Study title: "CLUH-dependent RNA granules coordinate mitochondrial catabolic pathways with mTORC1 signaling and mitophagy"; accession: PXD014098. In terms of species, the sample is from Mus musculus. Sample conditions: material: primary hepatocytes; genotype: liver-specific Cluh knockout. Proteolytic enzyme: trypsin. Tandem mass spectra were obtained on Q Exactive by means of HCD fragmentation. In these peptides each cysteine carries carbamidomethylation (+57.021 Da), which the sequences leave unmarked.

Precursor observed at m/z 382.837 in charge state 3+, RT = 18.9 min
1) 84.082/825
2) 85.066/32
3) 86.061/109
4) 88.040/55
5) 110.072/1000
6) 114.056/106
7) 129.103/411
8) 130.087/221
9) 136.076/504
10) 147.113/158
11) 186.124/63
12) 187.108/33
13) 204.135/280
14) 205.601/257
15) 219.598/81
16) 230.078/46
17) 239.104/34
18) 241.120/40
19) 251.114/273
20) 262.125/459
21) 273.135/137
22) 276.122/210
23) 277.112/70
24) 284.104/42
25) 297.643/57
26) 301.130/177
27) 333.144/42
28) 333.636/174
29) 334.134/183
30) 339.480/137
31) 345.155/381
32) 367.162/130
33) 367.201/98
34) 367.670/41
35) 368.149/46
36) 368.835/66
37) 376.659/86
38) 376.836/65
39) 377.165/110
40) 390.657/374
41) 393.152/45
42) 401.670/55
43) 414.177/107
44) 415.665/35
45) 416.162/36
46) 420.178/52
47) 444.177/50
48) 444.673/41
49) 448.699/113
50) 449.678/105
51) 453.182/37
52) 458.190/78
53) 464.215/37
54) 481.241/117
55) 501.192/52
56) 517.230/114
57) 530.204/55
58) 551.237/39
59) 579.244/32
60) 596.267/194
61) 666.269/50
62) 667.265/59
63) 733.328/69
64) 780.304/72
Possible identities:
1. (ac)-AHYHDNYGK: 0.99
PTMs: acetylation on the N-terminus
Protein: Uricase (Uox, P25688)
Neutral mass: 1145.489 Da
Assignments: {"imm(K-NH3)": 84.082, "a1": 86.061, "imm(D)": 88.040, "imm(H)": 110.072, "b1": 114.056, "y1-H2O": 129.103, "y1-NH3": 130.087, "imm(Y)": 136.076, "y1": 147.113, "y2-H2O": 186.124, "y2-NH3": 187.108, "y2": 204.135, "int. DN": 230.078, "b2": 251.114, "int. HY-CO": 273.135, "b4(2+)": 276.122, "int. HY": 301.130, "b5(2+)": 333.636, "y8(3+)": 345.155, "y3": 367.201, "prec-H2O(3+)": 376.836, "prec-NH3(3+)": 377.165, "b6(2+)": 390.657, "b3": 414.177, "y7(2+)": 448.699, "y4-NH3": 464.215, "y4": 481.241, "y8(2+)": 517.230, "int. YHDN": 530.204, "b4": 551.237, "y5-NH3": 579.244, "y5": 596.267, "b5": 666.269, "y6": 733.328, "b6": 780.304}